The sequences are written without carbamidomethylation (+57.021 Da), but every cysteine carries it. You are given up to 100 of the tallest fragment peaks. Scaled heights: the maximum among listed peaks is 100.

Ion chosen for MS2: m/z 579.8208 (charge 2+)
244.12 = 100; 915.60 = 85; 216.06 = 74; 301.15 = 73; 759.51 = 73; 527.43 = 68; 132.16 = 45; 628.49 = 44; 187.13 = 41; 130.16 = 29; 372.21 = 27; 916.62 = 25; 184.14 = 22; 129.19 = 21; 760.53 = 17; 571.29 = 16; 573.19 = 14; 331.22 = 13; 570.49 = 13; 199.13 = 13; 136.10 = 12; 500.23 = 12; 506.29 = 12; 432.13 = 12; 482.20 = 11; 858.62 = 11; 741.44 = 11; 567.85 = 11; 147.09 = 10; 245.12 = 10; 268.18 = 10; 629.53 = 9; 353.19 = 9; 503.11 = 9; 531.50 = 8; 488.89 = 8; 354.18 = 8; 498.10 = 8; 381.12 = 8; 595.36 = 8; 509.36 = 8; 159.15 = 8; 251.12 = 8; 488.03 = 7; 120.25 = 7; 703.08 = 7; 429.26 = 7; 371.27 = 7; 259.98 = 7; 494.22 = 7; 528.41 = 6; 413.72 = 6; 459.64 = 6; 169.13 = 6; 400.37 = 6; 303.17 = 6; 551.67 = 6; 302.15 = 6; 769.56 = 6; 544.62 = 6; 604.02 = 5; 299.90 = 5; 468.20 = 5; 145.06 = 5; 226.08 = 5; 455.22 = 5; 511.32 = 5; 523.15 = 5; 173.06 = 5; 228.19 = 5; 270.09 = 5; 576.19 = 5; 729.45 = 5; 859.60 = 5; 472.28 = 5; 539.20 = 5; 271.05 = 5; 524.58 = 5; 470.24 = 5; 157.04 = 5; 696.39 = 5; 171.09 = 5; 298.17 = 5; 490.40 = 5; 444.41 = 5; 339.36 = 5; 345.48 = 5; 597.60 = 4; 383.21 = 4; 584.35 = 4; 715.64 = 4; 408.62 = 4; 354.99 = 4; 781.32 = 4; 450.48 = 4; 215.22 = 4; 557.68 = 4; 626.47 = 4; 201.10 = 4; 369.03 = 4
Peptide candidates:
#1 GWGVMTPVAIK: 99%
Mods: none | Formula: C54H87N13O13S | Theoretical neutral mass: 1157.6267 Da | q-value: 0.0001 | Precursor neutral mass: 1157.627 Da | Residues whose order the peaks leave open: G1-W2, A9-I10
Ions assigned: {"y1-H2O": 129.19, "y1-NH3": 130.16, "y1": 147.09, "imm(W)": 159.15, "a2": 216.06, "b2-H2O": 226.08, "b2": 244.12, "b3": 301.15, "y3": 331.22, "a4": 372.21, "b4": 400.37, "y5": 527.43, "y5 M+1": 528.41, "y6": 628.49, "y6 M+1": 629.53, "b7": 729.45, "y7-H2O": 741.44, "y7": 759.51, "y7 M+1": 760.53, "y8": 858.62, "y8 M+1": 859.60, "y9": 915.60, "y9 M+1": 916.62}

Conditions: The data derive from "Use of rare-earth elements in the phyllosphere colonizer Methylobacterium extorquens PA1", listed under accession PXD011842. The sample material stems from Methylorubrum extorquens PA1. Conditions of this sample: strain: PA1; material: bacterial cells; setting: in planta (Arabidopsis thaliana phyllosphere). Peptides were generated by digestion with trypsin. Spectra were acquired by HCD fragmentation; the instrument was Orbitrap Fusion. The fragment scans are low resolution (about ±0.5 m/z).